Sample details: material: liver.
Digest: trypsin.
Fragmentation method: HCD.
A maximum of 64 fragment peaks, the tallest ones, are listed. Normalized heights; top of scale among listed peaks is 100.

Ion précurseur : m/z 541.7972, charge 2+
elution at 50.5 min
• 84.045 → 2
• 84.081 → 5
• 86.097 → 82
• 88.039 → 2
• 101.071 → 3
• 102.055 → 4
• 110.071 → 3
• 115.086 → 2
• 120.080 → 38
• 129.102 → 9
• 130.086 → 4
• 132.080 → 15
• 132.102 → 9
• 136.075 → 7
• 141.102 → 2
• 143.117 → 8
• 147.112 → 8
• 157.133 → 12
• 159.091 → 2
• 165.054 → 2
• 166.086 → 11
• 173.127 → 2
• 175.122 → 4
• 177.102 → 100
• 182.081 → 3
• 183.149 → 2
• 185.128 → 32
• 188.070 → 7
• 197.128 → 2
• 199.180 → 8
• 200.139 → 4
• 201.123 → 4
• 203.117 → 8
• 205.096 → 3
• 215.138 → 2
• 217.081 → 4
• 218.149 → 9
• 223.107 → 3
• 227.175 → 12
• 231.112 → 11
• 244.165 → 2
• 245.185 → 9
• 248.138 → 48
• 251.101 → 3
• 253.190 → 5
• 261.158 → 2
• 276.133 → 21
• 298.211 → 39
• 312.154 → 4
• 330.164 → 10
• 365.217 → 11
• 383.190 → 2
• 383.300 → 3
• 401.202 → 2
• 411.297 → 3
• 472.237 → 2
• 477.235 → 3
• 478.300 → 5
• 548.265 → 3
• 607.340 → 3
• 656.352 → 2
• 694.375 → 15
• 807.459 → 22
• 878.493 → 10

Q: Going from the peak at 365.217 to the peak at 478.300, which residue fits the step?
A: Observed difference: 113.083. Matching residue: leucine or isoleucine (L/I). Residue mass: 113.084.

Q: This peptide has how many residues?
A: Its length is 9 residues.

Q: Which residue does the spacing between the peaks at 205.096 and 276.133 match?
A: A residue mass of 71.037, that of alanine (A), matches the observed gap of 71.037.

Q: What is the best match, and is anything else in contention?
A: (+57.02)-FAISELFAK
Estimated confidence: probable
Close rivals: none

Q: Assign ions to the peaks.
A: 84.045 [imm E-H2O]; 84.081 [imm K-NH3]; 86.097 [imm L/I]; 102.055 [imm E]; 120.080 [imm F]; 129.102 [y1-H2O]; 130.086 [y1-NH3]; 147.112 [y1]; 157.133 [int. AI-CO]; 177.102 [a1]; 185.128 [int. AI]; 200.139 [y2-H2O]; 201.123 [y2-NH3]; 205.096 [b1]; 217.081 [int. SE]; 218.149 [y2]; 248.138 [a2]; 261.158 [int. LF]; 276.133 [b2]; 312.154 [int. ISE-H2O]; 330.164 [int. ISE]; 365.217 [y3]; 401.202 [int. AISE]; 477.235 [int. SELF]; 478.300 [y4]; 607.340 [y5]; 694.375 [y6]; 807.459 [y7]; 878.493 [y8]